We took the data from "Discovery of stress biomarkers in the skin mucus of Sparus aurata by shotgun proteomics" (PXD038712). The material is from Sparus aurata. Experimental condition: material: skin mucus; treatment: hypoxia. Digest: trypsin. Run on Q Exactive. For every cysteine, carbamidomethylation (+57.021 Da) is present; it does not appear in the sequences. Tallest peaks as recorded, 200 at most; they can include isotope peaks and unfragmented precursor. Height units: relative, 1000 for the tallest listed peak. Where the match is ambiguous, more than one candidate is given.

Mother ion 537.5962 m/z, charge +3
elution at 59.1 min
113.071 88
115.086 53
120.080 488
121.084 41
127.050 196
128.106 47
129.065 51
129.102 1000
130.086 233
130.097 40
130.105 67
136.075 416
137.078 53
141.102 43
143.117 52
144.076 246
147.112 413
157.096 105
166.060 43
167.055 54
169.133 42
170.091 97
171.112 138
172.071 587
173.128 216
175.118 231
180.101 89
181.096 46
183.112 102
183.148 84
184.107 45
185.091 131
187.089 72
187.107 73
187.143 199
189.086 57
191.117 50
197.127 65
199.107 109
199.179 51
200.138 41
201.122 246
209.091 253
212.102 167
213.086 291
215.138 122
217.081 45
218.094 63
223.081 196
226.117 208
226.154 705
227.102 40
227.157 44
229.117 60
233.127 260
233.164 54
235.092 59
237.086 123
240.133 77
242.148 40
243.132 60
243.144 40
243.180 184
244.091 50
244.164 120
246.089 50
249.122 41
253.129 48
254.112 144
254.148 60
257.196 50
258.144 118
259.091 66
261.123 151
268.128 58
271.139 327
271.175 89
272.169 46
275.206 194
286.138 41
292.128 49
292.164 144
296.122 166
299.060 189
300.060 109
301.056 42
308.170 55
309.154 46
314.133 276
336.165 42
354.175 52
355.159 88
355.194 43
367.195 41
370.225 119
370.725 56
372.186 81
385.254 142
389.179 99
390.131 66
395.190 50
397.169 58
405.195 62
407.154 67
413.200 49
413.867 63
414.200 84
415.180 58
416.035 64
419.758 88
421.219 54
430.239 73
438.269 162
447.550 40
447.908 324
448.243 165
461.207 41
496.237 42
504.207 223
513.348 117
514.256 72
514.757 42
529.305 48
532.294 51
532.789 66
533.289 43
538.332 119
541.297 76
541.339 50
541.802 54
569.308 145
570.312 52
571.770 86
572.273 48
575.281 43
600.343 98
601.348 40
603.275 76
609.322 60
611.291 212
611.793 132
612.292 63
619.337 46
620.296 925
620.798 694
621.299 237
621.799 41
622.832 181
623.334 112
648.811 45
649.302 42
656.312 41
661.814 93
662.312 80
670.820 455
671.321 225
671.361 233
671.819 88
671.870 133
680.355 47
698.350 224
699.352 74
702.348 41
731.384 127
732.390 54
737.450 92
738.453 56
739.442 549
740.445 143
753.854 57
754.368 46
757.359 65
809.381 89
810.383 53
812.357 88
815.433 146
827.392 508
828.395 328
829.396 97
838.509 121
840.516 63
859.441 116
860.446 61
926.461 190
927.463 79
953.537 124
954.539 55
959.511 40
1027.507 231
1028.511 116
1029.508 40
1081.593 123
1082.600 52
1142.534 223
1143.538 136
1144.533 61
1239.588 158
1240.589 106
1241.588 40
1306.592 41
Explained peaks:
m/z 147.112: y1
m/z 275.206: y2
m/z 438.269: y3
m/z 569.308: y4
m/z 698.350: y5
m/z 827.392: y6
m/z 414.200: y6++
m/z 926.461: y7
m/z 1027.507: y8
m/z 514.256: y8++
m/z 1142.534: y9
m/z 571.770: y9++
m/z 1239.588: y10
m/z 620.296: y10++
m/z 670.820: y11++
m/z 447.550: y11+++
m/z 172.071: b2
m/z 271.139: b3
m/z 372.186: b4
m/z 129.102: y1-H2O
m/z 130.086: y1-NH3
m/z 257.196: y2-H2O
m/z 809.381: y6-H2O
m/z 405.195: y6-H2O++
m/z 611.291: y10-H2O++
m/z 661.814: y11-H2O++
m/z 253.129: b3-H2O
m/z 254.112: b3-NH3
m/z 354.175: b4-H2O
m/z 355.159: b4-NH3
m/z 144.076: a2
m/z 243.144: a3
m/z 240.133: internal GVT-H2O
m/z 258.144: internal GVT
m/z 296.122: internal TPD-H2O
m/z 314.133: internal TPD
m/z 355.194: internal GVTP
m/z 390.131: internal EEM
m/z 413.200: internal VTPD
m/z 415.180: internal TPDT
m/z 136.075: immonium Y
m/z 130.105: y1-H2O iso1
m/z 137.078: immonium Y iso1
m/z 514.757: y8++ iso1
m/z 570.312: y4 iso1
m/z 572.273: y9++ iso1
m/z 611.793: y10-H2O++ iso1
m/z 612.292: y10-H2O++ iso2
m/z 620.798: y10++ iso1
m/z 621.299: y10++ iso2
m/z 621.799: y10++ iso3
m/z 662.312: y11-H2O++ iso1
m/z 671.321: y11++ iso1
m/z 671.819: y11++ iso2
m/z 699.352: y5 iso1
m/z 810.383: y6-H2O iso1
m/z 828.395: y6 iso1
m/z 829.396: y6 iso2
m/z 927.463: y7 iso1
m/z 1028.511: y8 iso1
m/z 1029.508: y8 iso2
m/z 1143.538: y9 iso1
m/z 1144.533: y9 iso2
m/z 1240.589: y10 iso1
m/z 1241.588: y10 iso2
Putative IDs:
#1 NGVTPDTVEEMYKK [75%]
#2 NGVTPDSIEEMYKK [20%]
The fragments do not clearly separate these candidates.